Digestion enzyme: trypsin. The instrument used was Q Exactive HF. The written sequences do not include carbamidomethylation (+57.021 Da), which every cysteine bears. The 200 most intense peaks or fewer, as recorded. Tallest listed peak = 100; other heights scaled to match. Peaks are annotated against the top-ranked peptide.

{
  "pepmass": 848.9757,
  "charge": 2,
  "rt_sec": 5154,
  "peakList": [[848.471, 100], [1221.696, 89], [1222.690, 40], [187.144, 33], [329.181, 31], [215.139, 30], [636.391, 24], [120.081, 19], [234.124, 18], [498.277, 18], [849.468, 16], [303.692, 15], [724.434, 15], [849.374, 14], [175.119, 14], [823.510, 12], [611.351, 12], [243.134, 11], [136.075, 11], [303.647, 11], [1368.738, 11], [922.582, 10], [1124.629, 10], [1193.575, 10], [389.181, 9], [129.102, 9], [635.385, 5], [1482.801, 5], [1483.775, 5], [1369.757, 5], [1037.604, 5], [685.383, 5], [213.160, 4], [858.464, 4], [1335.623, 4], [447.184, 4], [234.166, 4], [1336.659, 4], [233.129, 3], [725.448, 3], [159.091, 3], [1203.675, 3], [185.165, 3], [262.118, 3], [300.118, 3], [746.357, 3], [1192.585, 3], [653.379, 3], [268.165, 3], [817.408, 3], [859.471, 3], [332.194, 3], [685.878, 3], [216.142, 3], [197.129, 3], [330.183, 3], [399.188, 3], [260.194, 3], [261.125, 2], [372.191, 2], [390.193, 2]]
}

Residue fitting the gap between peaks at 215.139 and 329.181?
For a gap of 114.042, the match is asparagine (N), with residue mass 114.043.

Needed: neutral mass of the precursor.
That works out to 1695.937 Da: (m/z − 1.00728) × 2.

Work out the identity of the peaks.
imm. F = 120.081, y1 = 175.119, internal VL-CO = 185.165, a2 = 187.144, b2-H2O = 197.129, internal VL = 213.160, b2 = 215.139, b2 iso1 = 216.142, internal NF-CO = 234.124, internal NF = 262.118, internal PSD = 300.118, b3 = 329.181, b3 iso1 = 330.183, internal PSDV = 399.188, internal FPSD = 447.184, y4 = 498.277, y5 = 611.351, y6 = 724.434, y7 = 823.510, y8 = 922.582, y9 = 1037.604, y10 = 1124.629, y11-H2O = 1203.675, y11 = 1221.696, y11 iso1 = 1222.690, y12 = 1368.738, y13 = 1482.801

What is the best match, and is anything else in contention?
- TINFPSDVVLISVHR [almost certain]